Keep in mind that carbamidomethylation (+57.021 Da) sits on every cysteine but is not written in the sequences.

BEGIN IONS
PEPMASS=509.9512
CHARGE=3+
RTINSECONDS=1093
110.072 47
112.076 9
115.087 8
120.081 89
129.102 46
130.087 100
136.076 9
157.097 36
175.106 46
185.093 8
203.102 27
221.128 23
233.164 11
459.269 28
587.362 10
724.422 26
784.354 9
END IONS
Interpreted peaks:
ion	m/z
y4	459.27
y5	587.36
y6	724.42
b2	203.10
b2-H2O	185.09
a2	175.11
imm H	110.07
imm F	120.08
Rank 1: TTFLNNLHKGQVR
Certainty: 90%
Mods: none | Explained intensity: 53% | Bond coverage: 4 of 12

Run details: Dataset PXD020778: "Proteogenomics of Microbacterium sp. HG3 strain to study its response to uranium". The sample originates from Microbacterium sp. Sample conditions: strain: HG3. Enzyme: trypsin. The peptides were measured on Q Exactive HF.